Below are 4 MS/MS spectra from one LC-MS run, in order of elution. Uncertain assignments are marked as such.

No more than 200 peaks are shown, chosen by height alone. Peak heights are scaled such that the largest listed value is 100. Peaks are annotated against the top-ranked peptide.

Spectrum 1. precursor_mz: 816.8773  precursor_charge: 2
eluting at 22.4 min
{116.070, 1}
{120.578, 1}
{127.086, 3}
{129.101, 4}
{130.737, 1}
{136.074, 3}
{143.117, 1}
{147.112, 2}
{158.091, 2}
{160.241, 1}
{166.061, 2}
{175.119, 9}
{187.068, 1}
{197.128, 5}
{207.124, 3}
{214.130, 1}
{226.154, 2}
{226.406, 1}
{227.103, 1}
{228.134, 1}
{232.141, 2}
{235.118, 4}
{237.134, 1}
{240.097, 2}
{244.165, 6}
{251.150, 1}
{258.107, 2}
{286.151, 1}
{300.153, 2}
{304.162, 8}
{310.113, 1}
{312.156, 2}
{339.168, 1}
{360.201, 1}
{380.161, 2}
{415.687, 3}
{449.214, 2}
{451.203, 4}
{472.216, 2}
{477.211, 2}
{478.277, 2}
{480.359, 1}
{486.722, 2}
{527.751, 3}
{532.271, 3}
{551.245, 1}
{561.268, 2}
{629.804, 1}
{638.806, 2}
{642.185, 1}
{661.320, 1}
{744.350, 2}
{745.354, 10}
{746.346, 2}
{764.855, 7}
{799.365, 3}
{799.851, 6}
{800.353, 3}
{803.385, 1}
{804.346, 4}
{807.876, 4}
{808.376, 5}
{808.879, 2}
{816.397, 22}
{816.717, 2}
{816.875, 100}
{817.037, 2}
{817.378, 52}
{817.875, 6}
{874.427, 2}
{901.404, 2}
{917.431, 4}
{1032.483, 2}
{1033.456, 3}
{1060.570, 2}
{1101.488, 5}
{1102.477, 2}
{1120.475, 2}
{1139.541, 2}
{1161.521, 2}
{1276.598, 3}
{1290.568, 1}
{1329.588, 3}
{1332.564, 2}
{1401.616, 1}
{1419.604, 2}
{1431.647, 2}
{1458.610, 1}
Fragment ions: 158.091 = y1-NH3 | 175.119 = y1 | 214.130 = b1 | 286.151 = y2-H2O | 300.153 = internal-AEV | 304.162 = y2 | 415.687 = b7^2+ | 451.203 = b8^2+ | 472.216 = b3 | 486.722 = b9^2+ | 532.271 = y4 | 551.245 = b10^2+ | 661.320 = y5 | 803.385 = y7 | 807.876 = precursor-H2O^2+ | 808.376 = precursor-NH3^2+ | 808.879 = precursor-NH3^2+ iso1 | 816.875 = precursor^2+ | 817.378 = precursor^2+ iso1 | 817.875 = precursor^2+ iso2 | 874.427 = y8 | 901.404 = b8 | 1032.483 = y10 | 1101.488 = b10 | 1161.521 = y11 | 1290.568 = y12 | 1329.588 = b12 | 1401.616 = y13-H2O | 1419.604 = y13 | 1458.610 = b13
Assignment: (cam)-REEESAAAAEVEER
Confidence in the match: 0.85
Modified residues: carbamidomethylation on the N-terminus
Molecular formula: C64H105N21O29
Theoretical neutral mass: 1631.7387 Da
Matched intensity: 59%
Protein match: DNA-binding protein H-NS (hns, P0ACG0)

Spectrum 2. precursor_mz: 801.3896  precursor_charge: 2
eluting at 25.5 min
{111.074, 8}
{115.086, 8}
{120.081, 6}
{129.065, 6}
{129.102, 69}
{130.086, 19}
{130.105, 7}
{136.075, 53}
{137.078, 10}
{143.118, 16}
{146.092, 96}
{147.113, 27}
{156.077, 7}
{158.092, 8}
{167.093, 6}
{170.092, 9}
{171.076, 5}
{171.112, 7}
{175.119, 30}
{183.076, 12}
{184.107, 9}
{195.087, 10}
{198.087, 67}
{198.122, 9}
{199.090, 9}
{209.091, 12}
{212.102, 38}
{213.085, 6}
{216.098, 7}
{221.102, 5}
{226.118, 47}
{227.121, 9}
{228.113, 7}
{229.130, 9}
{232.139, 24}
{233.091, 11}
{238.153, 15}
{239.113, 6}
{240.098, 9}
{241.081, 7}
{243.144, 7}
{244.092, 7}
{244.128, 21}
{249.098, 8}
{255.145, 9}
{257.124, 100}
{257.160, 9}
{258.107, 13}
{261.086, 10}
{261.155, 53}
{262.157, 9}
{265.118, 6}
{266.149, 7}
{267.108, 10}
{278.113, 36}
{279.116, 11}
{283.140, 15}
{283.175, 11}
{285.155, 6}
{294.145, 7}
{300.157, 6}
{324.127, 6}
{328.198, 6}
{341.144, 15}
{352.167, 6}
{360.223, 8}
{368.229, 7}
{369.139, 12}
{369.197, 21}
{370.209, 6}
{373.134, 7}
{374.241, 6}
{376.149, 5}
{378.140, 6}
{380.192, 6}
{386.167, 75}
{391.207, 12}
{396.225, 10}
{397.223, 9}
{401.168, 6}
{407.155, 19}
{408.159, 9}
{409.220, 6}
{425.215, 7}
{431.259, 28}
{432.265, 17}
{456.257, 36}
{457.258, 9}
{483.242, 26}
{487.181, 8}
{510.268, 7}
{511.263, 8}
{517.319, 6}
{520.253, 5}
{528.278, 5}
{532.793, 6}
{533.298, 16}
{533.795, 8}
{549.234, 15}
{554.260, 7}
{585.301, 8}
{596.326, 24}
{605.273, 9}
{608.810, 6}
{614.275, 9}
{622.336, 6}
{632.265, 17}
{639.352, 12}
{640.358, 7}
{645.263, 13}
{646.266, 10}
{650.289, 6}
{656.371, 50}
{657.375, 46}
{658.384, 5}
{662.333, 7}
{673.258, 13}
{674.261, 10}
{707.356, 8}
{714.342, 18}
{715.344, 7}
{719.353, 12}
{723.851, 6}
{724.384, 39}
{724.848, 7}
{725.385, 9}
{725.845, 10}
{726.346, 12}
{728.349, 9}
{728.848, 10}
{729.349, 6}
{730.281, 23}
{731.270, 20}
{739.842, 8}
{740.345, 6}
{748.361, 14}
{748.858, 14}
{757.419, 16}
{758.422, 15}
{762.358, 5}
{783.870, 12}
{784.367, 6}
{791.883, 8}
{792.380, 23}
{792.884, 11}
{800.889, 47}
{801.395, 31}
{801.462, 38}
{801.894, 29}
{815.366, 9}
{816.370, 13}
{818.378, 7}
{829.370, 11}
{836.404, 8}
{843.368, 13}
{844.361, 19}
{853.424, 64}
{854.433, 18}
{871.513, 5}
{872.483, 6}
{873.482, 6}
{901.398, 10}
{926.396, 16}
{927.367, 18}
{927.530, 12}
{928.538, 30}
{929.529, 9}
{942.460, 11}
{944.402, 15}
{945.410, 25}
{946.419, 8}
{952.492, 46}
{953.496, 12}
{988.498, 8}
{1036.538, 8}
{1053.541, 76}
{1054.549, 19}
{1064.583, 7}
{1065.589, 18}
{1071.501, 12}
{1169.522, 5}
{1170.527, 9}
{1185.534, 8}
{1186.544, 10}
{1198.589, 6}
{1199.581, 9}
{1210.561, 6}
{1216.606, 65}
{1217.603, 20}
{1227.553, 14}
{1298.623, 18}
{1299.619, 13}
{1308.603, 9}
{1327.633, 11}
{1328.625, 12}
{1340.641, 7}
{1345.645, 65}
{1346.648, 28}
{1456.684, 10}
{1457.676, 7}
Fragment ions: 129.065 = b1 | 136.075 = imm(Y) | 137.078 = imm(Y) iso1 | 158.092 = y1-NH3 | 175.119 = y1 | 229.130 = a2 | 232.139 = y2 | 239.113 = b2-H2O | 240.098 = b2-NH3 | 257.124 = b2 | 352.167 = y3-NH3 | 369.139 = b3-NH3 | 369.197 = y3 | 386.167 = b3 | 483.242 = y4 | 549.234 = b4 | 596.326 = y5 | 608.810 = y10^2+ | 632.265 = b5-H2O | 707.356 = y6-NH3 | 724.384 = y6 | 725.385 = y6 iso1 | 728.349 = y12-H2O^2+ | 728.848 = y12-NH3^2+ | 729.349 = y12-NH3^2+ iso1 | 792.380 = precursor-H2O^2+ | 792.884 = precursor-H2O^2+ iso1 | 836.404 = y7-NH3 | 853.424 = y7 | 854.433 = y7 iso1 | 952.492 = y8 | 953.496 = y8 iso1 | 1053.541 = y9 | 1054.549 = y9 iso1 | 1198.589 = y10-H2O | 1199.581 = y10-NH3 | 1216.606 = y10 | 1217.603 = y10 iso1 | 1327.633 = y11-H2O | 1328.625 = y11-NH3 | 1345.645 = y11 | 1346.648 = y11 iso1 | 1456.684 = y12-NH3 | 1457.676 = y12-NH3 iso1
Assignment: (cam)-AQEYTVEQLNHGR
Confidence in the match: 0.70

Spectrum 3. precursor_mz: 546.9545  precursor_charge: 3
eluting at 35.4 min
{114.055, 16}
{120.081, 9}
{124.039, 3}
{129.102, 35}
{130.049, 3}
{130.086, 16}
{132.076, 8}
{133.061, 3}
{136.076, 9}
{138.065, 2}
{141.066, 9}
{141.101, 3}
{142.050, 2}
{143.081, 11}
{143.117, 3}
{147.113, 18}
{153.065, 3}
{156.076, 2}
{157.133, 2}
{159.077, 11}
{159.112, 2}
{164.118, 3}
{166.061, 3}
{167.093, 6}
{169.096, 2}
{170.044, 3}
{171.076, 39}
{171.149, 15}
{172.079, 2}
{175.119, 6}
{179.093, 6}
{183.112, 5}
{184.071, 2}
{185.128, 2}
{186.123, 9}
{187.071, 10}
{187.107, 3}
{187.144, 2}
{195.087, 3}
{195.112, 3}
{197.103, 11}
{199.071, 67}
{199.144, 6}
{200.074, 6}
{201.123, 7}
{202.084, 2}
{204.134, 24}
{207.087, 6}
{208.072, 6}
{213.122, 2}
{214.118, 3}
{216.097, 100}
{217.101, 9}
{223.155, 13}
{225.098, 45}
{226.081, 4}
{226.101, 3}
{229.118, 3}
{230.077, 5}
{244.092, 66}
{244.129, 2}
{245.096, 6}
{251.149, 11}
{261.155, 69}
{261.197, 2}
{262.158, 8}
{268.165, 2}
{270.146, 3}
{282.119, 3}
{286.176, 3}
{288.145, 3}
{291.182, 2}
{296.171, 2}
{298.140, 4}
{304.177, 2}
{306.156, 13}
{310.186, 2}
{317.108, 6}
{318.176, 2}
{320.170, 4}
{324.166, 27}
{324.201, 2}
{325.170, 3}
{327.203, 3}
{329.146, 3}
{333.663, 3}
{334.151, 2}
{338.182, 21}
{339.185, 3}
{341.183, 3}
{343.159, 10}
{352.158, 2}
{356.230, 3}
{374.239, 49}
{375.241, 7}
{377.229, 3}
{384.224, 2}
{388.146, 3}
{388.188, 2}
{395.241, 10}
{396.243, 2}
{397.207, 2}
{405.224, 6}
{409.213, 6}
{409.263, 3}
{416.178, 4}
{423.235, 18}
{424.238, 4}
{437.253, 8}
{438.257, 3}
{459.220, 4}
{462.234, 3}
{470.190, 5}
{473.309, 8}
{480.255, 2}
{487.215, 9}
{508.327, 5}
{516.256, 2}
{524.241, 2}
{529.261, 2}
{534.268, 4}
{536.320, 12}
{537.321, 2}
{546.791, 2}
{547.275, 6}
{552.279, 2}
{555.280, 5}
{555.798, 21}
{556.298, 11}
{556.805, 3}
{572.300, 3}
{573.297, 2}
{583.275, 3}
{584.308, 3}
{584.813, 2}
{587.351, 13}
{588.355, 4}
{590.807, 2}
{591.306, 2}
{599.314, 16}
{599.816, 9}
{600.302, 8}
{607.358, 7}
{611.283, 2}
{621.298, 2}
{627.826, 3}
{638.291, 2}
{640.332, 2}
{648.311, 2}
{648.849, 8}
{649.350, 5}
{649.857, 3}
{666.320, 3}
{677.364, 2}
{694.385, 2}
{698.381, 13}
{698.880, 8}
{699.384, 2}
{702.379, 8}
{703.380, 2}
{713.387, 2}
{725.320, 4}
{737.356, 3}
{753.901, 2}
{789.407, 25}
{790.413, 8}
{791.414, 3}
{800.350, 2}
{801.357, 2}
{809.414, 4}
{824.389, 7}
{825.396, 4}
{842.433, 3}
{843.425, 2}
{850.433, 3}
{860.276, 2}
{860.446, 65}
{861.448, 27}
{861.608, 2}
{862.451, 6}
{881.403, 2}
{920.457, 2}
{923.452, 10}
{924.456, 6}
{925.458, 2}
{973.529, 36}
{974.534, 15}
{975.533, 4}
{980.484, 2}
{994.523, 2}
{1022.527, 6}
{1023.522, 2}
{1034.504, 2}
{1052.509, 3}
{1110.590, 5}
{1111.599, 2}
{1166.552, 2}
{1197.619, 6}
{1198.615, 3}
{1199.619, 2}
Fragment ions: 129.102 = y1-H2O | 130.086 = y1-NH3 | 141.066 = internal-AS-H2O | 147.113 = y1 | 157.133 = internal-IA-CO | 159.077 = internal-AS | 171.149 = internal-VV-CO | 185.128 = internal-IA | 186.123 = y2-H2O | 187.107 = y2-NH3 | 197.103 = internal-SH-CO | 199.144 = internal-VV | 201.123 = internal-EV-CO | 202.084 = internal-DN-CO | 204.134 = y2 | 207.087 = internal-SH-H2O | 214.118 = internal-NV | 216.097 = a2 | 217.101 = a2 iso1 | 223.155 = internal-HI-CO | 225.098 = internal-SH | 226.081 = b2-H2O | 226.101 = internal-SH iso1 | 229.118 = internal-EV | 230.077 = internal-DN | 244.092 = b2 | 244.129 = y3-NH3 | 245.096 = b2 iso1 | 251.149 = internal-HI | 261.155 = y3 | 262.158 = y3 iso1 | 268.165 = internal-VVS-H2O | 286.176 = internal-VVS | 306.156 = internal-VSH-H2O | 317.108 = internal-SDN | 320.170 = internal-SHI-H2O | 324.166 = internal-VSH | 325.170 = internal-VSH iso1 | 327.203 = internal-NVL | 329.146 = internal-DNV | 333.663 = b6^2+ | 338.182 = internal-SHI | 339.185 = internal-SHI iso1 | 343.159 = b3 | 356.230 = y4-H2O | 374.239 = y4 | 375.241 = y4 iso1 | 384.224 = internal-NVLG | 388.146 = internal-ASDN | 416.178 = internal-SDNV | 423.235 = internal-VVSH | 424.238 = internal-VVSH iso1 | 437.253 = internal-VSHI | 438.257 = internal-VSHI iso1 | 473.309 = y5 | 529.261 = b5 | 555.798 = y11^2+ | 556.298 = y11^2+ iso1 | 556.805 = y11^2+ iso2 | 587.351 = y6 | 588.355 = y6 iso1 | 599.314 = y12^2+ | 599.816 = y12^2+ iso1 | 640.332 = y13-NH3^2+ | 648.311 = b6-H2O | 648.849 = y13^2+ | 649.350 = y13^2+ iso1 | 649.857 = y13^2+ iso2 | 666.320 = b6 | 698.381 = y14^2+ | 698.880 = y14^2+ iso1 | 699.384 = y14^2+ iso2 | 702.379 = y7 | 703.380 = y7 iso1 | 753.901 = y15-H2O^2+ | 789.407 = y8 | 790.413 = y8 iso1 | 791.414 = y8 iso2 | 842.433 = y9-H2O | 843.425 = y9-NH3 | 850.433 = b8 | 860.446 = y9 | 861.448 = y9 iso1 | 862.451 = y9 iso2 | 973.529 = y10 | 974.534 = y10 iso1 | 975.533 = y10 iso2 | 1110.590 = y11 | 1111.599 = y11 iso1 | 1166.552 = b11 | 1197.619 = y12 | 1198.615 = y12 iso1 | 1199.619 = y12 iso2
Assignment: (cam)-GEVVSHIASDNVLGGK
Confidence in the match: 0.65
Lower-ranked matches: GE(cam)VVSHIASDNVLGGK - 0.05
These differ only in where the modification sits.

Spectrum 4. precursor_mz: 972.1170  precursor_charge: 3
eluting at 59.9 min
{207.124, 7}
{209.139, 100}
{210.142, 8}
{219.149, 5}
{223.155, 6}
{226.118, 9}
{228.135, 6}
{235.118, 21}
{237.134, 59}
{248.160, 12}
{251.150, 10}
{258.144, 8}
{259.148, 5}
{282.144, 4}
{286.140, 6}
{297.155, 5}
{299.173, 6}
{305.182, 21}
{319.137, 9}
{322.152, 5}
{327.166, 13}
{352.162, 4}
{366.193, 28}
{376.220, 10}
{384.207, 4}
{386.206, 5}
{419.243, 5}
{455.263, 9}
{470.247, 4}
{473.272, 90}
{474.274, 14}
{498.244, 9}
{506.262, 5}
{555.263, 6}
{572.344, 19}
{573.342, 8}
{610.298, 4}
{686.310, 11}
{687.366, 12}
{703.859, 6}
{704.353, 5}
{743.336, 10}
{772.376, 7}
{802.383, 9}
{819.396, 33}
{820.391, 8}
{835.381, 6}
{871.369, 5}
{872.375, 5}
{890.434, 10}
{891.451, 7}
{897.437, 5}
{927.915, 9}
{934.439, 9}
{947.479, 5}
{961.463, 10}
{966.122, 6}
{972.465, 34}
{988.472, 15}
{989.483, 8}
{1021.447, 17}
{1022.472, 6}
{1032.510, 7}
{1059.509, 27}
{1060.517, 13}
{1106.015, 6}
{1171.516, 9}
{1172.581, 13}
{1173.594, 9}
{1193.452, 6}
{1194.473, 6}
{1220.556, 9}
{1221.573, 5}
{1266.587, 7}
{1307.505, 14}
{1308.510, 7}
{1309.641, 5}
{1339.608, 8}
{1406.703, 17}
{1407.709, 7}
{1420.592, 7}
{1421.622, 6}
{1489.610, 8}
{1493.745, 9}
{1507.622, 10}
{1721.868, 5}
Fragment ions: 207.124 = internal-PH-CO | 209.139 = a2 | 210.142 = a2 iso1 | 223.155 = internal-HL-CO | 226.118 = internal-PAG | 228.135 = y5-H2O^2+ | 235.118 = internal-PH | 237.134 = b2 | 248.160 = y2 | 251.150 = internal-HL | 305.182 = y3 | 319.137 = internal-FNG | 322.152 = internal-SPH | 327.166 = internal-PAGT | 366.193 = b3-H2O | 376.220 = y4 | 384.207 = b3 | 455.263 = y5-H2O | 470.247 = a4 | 473.272 = y5 | 474.274 = y5 iso1 | 498.244 = b4 | 555.263 = b5 | 572.344 = y6 | 573.342 = y6 iso1 | 686.310 = b6 | 687.366 = y7 | 703.859 = y13^2+ | 743.336 = b7 | 802.383 = y8 | 871.369 = b16^2+ | 927.915 = b17^2+ | 966.122 = precursor-NH3^3+ | 988.472 = y9 | 989.483 = y9 iso1 | 1059.509 = y10 | 1060.517 = y10 iso1 | 1106.015 = y21-NH3^2+ | 1171.516 = b21^2+ | 1172.581 = y11 | 1173.594 = y11 iso1 | 1193.452 = b11 | 1307.505 = b12 | 1308.510 = b12 iso1 | 1309.641 = y12 | 1406.703 = y13 | 1407.709 = y13 iso1 | 1420.592 = b13 | 1489.610 = b14-H2O | 1493.745 = y14 | 1507.622 = b14
Assignment: HVFNGMGYDGDNISPHLAWDDVPAGTK picked at isotope +1
Confidence in the match: 0.99
Modified residues: none
Molecular formula: C129H185N35O41S
Theoretical neutral mass: 2912.3188 Da
Matched intensity: 72%
Protein match: UPF0098 protein YbhB (ybhB, P12994)

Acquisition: The analysed material came from Escherichia coli. Protein digestion was performed with trypsin. Precursors were fragmented using HCD; instrument: Q Exactive.